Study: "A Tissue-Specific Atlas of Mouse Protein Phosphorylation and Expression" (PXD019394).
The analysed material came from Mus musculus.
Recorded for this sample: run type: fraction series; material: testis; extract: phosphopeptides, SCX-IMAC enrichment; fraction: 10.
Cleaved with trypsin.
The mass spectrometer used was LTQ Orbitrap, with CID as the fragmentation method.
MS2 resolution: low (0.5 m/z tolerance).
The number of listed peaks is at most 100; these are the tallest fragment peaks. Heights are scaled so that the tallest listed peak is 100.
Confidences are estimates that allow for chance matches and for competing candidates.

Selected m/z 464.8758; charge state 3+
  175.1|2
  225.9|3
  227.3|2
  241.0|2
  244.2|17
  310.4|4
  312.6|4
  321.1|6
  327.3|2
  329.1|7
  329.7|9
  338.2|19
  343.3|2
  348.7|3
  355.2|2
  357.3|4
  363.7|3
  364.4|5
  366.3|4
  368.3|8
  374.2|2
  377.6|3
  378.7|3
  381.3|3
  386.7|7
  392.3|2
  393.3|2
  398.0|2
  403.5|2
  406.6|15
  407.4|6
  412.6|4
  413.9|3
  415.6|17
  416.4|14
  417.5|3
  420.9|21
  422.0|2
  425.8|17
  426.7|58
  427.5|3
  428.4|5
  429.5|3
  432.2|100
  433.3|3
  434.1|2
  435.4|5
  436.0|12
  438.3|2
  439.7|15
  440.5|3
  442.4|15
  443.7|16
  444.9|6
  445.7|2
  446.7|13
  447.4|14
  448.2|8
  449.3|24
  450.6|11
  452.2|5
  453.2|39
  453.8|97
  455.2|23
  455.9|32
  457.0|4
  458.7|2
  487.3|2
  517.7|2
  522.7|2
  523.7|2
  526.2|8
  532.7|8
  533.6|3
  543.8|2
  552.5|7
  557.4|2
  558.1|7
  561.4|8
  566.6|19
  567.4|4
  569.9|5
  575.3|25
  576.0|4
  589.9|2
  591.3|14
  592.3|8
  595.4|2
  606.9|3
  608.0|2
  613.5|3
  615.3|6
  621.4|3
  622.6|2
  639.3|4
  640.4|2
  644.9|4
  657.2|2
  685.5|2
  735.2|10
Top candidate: DKENGNNS(ph)PLPK (confidence 99%)
Formula: C54H90N17O24P; Precursor error: -1.9 ppm; Bonds covered: 5 of 11; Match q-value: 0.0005; Source protein: Protein FAM117B (Fam117b, Q3U3E2); Location: 437-448; Species: Mus musculus; Residues whose order the peaks leave open: K2-N4, G5-N6, S8-P9, L10-K12
Assignments:
y2 or b2 244.2
b6²⁺ 329.7
y3 357.3
y11³⁺ 426.7
p-H3PO4³⁺ 432.2
y8²⁺ 453.8
b10²⁺ or y10²⁺ 575.3
y5 621.4
y6 735.2